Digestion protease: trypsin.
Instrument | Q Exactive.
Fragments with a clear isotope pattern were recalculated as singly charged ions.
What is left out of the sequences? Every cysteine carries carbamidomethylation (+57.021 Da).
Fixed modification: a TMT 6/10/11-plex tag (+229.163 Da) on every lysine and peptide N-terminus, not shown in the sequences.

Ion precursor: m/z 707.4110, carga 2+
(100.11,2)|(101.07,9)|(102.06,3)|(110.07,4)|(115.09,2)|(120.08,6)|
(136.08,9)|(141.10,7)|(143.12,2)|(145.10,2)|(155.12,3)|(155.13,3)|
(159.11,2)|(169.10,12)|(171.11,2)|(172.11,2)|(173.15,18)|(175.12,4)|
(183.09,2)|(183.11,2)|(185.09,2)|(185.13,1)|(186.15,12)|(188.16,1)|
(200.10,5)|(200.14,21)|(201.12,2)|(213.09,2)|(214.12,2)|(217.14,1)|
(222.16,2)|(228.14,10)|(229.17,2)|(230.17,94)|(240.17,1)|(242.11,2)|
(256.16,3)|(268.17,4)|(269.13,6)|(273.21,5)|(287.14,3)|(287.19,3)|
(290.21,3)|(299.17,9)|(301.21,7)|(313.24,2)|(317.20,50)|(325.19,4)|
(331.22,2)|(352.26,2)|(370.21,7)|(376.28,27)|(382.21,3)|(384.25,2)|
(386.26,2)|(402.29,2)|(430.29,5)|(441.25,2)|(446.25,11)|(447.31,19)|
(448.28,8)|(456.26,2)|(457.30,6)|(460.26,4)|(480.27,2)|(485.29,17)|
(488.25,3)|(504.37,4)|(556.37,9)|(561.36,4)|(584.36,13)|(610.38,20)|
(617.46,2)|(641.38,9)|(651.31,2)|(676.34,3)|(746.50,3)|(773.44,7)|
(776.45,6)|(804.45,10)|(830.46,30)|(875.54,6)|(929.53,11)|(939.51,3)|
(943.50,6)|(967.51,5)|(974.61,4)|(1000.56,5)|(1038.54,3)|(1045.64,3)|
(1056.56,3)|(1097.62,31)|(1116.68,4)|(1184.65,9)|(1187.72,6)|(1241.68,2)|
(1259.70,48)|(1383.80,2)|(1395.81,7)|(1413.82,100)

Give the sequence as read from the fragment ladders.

The precursor ion at m/z 707.4110 carries charge 2+, so its neutral mass is 1412.807 Da.

y series, read from the C-terminus, starting from water plus a proton (19.018):
y1 376.28: +357.26 = K(+229.16)
y2 447.31: +71.03 = A
y3 610.38: +163.07 = Y
y4 773.44: +163.06 = Y
y5 830.46: +57.02 = G
y6 929.53: +99.07 = V
y7 1000.56: +71.03 = A
y8 1097.62: +97.06 = P
From the end of the y ladder to the whole peptide (MH+): 316.19 = S with the terminal +229.16

b ladder, starting at 1.007 for a proton, read from the N-terminus:
b1 317.20: +316.19 = S with the terminal +229.16
b3 485.29: +168.09 = tentatively A + P, order unknown
b4 584.36: +99.07 = V
b5 641.38: +57.02 = G
b6 804.45: +163.07 = Y
b7 967.51: +163.06 = Y
b8 1038.54: +71.03 = A
Subtract the last b ion from the whole peptide (MH+, less water): 357.26 = K(+229.16)

For the matched peptide, SPAVGYYAK, the calculated mass is 1412.807 Da.

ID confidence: confident
Marked peaks: Imm-Y at 136.08, internal AVG at 228.14, cleaved tag at 230.17, internal PAV at 268.17, b1 at 317.20, internal PAVG at 325.19, y1 at 376.28, a2 at 386.26, y2-NH3 at 430.29, y2 at 447.31, a3 at 457.30, b3 at 485.29, internal PAVGY at 488.25, a4 at 556.37, b4 at 584.36, y3 at 610.38, b5 at 641.38, internal PAVGYY at 651.31, y4 at 773.44, a6 at 776.45, b6 at 804.45, y5 at 830.46, y6 at 929.53, a7 at 939.51, b7 at 967.51, y7 at 1000.56, b8 at 1038.54, y8 at 1097.62, precursor at 1413.82